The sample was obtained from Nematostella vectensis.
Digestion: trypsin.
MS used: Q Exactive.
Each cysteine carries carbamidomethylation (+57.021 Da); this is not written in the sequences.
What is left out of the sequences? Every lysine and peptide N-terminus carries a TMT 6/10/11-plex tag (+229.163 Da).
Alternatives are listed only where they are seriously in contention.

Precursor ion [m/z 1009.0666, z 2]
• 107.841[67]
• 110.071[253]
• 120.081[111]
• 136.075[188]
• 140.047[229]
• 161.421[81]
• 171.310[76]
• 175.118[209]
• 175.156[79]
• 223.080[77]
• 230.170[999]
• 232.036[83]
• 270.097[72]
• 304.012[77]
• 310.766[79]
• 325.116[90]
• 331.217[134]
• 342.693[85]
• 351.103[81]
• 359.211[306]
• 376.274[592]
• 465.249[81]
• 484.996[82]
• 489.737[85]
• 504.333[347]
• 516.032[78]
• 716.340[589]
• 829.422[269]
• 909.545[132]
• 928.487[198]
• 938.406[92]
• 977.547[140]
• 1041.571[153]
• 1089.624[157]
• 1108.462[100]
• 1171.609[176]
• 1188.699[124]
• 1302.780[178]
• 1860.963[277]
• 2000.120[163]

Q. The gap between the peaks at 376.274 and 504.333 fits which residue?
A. For a gap of 128.059, the match is glutamine (Q), with residue mass 128.059.

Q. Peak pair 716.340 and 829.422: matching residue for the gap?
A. The gap equals 113.082 and corresponds to leucine or isoleucine (L/I), which has a residue mass of 113.084.

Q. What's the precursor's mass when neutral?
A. Evaluating 2 × (m/z − 1.00728) gives 2016.119 Da.

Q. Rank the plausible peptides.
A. EQNDIVLETLEQK (0.99)

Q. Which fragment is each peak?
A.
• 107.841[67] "unknown"
• 110.071[253] "unknown"
• 120.081[111] "unknown"
• 136.075[188] "unknown"
• 140.047[229] "unknown"
• 161.421[81] "unknown"
• 171.310[76] "unknown"
• 175.118[209] "unknown"
• 175.156[79] "unknown"
• 223.080[77] "unknown"
• 230.170[999] "cleaved tag"
• 232.036[83] "unknown"
• 270.097[72] "unknown"
• 304.012[77] "unknown"
• 310.766[79] "unknown"
• 325.116[90] "unknown"
• 331.217[134] "a1"
• 342.693[85] "unknown"
• 351.103[81] "unknown"
• 359.211[306] "b1"
• 376.274[592] "y1"
• 465.249[81] "unknown"
• 484.996[82] "unknown"
• 489.737[85] "unknown"
• 504.333[347] "y2"
• 516.032[78] "unknown"
• 716.340[589] "b4"
• 829.422[269] "b5"
• 909.545[132] "unknown"
• 928.487[198] "b6"
• 938.406[92] "unknown"
• 977.547[140] "unknown"
• 1041.571[153] "b7"
• 1089.624[157] "y7"
• 1108.462[100] "unknown"
• 1171.609[176] "unknown"
• 1188.699[124] "y8"
• 1302.780[178] "unknown"
• 1860.963[277] "unknown"
• 2000.120[163] "unknown"

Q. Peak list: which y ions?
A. y1, y2, y7 and y8.

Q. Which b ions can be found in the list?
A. b1, b4, b5, b6 and b7.